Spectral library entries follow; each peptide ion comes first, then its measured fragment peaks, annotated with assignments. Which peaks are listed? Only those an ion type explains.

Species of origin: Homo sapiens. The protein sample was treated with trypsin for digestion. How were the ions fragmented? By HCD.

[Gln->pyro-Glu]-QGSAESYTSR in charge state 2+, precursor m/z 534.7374
m=131.082;h=7 internal SA-CO / m=136.076;h=2 imm. Y / m=159.077;h=6 internal SA / m=173.093;h=2 internal AE-CO / m=175.120;h=7 y1+ /
m=201.088;h=11 internal AE / m=228.099;h=3 a3+ / m=245.125;h=2 y2-NH3+ / m=256.094;h=14 b3+ / m=262.152;h=12 y2+ /
m=270.109;h=2 internal SAE-H2O / m=288.119;h=6 internal SAE / m=299.136;h=28 a4+ / m=309.120;h=14 b4-H2O+ / m=327.131;h=24 b4+ /
m=346.174;h=2 y3-NH3+ / m=363.200;h=28 y3+ / m=398.191;h=2 y7-H2O++ / m=438.162;h=3 b5-H2O+ / m=456.174;h=7 b5+ /
m=525.195;h=5 b6-H2O+ / m=526.266;h=27 y4+ / m=543.206;h=3 b6+ / m=595.286;h=5 y5-H2O+ / m=613.296;h=100 y5+ /
m=724.328;h=17 y6-H2O+ / m=742.339;h=34 y6+ / m=813.381;h=3 y7+
Match confidence: 99%

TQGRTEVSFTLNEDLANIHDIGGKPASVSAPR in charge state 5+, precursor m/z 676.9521
m=120.081;h=27 imm. F / m=169.097;h=10 internal PA / m=175.119;h=12 y1+ / m=187.144;h=33 internal TL-CO / m=215.139;h=17 internal TL /
m=244.093;h=17 internal NE / m=359.119;h=18 internal NED / m=392.718;h=27 y8++ / m=430.240;h=12 y4+ / m=529.309;h=13 y5+ /
m=545.270;h=13 b10-H2O++ / m=570.327;h=14 y12++ / m=616.341;h=28 y6+ / m=627.841;h=11 y13++ / m=673.326;h=25 b6+ /
m=687.379;h=18 y7+ / m=696.373;h=37 y14++ / m=772.395;h=25 b7+ / m=784.430;h=100 y8+ / m=809.937;h=18 y16++ /
m=841.415;h=20 b8-H2O+ / m=845.455;h=27 y17++ / m=859.426;h=33 b8+ / m=901.989;h=10 y18++ / m=902.498;h=15 y18++ iso1 /
m=959.510;h=15 y19++ / m=978.505;h=10 a9+ / m=1006.493;h=22 b9+ / m=1026.565;h=20 y11+ / m=1081.045;h=11 y21++ /
m=1089.534;h=17 b10-H2O+ / m=1107.537;h=15 b10+
Match confidence: 99%